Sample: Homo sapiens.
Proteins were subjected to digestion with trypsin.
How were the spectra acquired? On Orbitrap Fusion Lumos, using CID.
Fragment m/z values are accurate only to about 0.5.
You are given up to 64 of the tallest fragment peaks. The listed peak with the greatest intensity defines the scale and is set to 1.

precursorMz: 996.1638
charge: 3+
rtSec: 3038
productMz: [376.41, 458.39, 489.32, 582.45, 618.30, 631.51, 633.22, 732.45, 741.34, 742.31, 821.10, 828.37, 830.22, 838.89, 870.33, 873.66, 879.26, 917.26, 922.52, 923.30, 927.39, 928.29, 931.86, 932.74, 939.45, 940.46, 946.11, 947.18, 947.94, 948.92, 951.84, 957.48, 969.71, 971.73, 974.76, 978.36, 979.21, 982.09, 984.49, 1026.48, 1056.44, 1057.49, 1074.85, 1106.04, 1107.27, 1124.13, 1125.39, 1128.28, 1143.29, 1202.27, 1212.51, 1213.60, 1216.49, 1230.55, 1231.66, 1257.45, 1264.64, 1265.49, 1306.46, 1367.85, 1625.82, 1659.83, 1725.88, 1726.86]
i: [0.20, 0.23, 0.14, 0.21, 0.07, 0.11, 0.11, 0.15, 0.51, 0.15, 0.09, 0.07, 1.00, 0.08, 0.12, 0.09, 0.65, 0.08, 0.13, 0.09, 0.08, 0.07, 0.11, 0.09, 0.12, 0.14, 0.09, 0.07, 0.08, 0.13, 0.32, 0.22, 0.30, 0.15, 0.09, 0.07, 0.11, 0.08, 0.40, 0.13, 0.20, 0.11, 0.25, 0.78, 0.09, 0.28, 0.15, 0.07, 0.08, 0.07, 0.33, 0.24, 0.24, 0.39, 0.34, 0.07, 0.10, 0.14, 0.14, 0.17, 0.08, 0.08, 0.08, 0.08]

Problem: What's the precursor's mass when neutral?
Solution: M = (m/z − 1.00728) × 3 = 2985.470 Da.

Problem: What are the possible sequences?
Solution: {"[TMT6plex]-VEPADSVESSPPSITHS[Phospho]PQNELK[TMT6plex]": 0.99}

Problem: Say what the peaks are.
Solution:
- y1, 376.41
- b2, 458.39
- y2, 489.32
- y8-H3PO4++, 582.45
- y3, 618.30
- y8++, 631.51
- y4, 732.45
- b5, 741.34
- b5 M+1, 742.31
- b6, 828.37
- y12++, 830.22
- y14-H3PO4++, 873.66
- y13++, 879.26
- y15-H3PO4++, 917.26
- y14++, 922.52
- b7, 927.39
- b16++, 931.86
- y6-H2O, 939.45
- y6-NH3, 940.46
- y6, 957.48
- y7-H3PO4, 1026.48
- b8, 1056.44
- b8 M+1, 1057.49
- y18-H3PO4++, 1074.85
- b9-H2O, 1125.39
- b19++, 1128.28
- b9, 1143.29
- b10-H2O, 1212.51
- b10-H2O M+1, 1213.60
- y20++, 1216.49
- b10, 1230.55
- b10 M+1, 1231.66
- b22-H3PO4++, 1257.45
- y9-H3PO4, 1264.64
- y21++, 1265.49
- b22++, 1306.46
- y12, 1659.83
- b15, 1725.88
- b15 M+1, 1726.86

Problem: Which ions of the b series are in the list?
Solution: b2, b5, b6, b7, b8, b9, b10, b15, b16, b19 and b22.

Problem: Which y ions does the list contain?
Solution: y1, y2, y3, y4, y6, y8, y12, y13, y14, y20 and y21.

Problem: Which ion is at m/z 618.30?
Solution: The identity of the m/z 618.30 peak is y3: the last 3 residues (ELK), charge 1+.